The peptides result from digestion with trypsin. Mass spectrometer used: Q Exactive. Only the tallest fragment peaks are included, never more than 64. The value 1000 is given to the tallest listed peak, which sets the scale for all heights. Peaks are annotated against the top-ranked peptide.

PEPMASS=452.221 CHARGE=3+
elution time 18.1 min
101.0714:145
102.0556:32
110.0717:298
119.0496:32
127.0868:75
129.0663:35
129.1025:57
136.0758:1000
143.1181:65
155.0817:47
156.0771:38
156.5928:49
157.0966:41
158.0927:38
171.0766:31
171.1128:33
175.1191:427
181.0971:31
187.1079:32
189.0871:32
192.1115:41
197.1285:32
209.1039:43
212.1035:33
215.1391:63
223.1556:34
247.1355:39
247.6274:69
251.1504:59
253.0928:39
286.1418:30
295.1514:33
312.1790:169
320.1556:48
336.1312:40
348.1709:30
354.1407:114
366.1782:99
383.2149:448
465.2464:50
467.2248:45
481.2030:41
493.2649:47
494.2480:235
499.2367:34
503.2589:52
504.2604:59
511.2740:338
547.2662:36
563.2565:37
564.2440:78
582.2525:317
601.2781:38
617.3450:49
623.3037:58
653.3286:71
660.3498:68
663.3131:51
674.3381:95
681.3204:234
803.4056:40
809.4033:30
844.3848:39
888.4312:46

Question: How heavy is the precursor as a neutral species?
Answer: Applying (m/z − 1.00728) × 3 yields 1353.641 Da.

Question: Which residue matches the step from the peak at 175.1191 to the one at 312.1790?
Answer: The spacing of 137.0599 matches histidine (H), whose residue mass is 137.0589.

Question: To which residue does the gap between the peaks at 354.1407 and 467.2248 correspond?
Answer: Taking the difference yields 113.0841, in agreement with leucine or isoleucine (L/I), residue mass 113.0841.

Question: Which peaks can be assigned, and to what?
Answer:
101.0714	immonium Q
110.0717	immonium H
136.0758	immonium Y
156.5928	y2^2+
158.0927	y1-NH3
175.1191	y1
189.0871	a2
192.1115	y3^2+
209.1039	internal AH
223.1556	internal HL-CO
247.6274	y4-NH3^2+
251.1504	internal HL
253.0928	internal DH
295.1514	y2-NH3
312.1790	y2
336.1312	b3-H2O
354.1407	b3
366.1782	internal DHL
383.2149	y3
465.2464	internal HLDV
467.2248	b4
481.2030	internal DHLD
493.2649	y4-H2O
494.2480	y4-NH3
511.2740	y4
564.2440	b5-H2O
582.2525	b5
653.3286	a6
663.3131	b6-H2O
674.3381	y5
681.3204	b6
844.3848	b7
888.4312	y7

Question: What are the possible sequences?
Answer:
#1 TDHLDVYQAHR: 0.99

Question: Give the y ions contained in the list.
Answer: y1, y2, y3, y4, y5 and y7.

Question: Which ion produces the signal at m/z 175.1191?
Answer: That peak, m/z 175.1191, is y1: the last residue (R), charge 1+.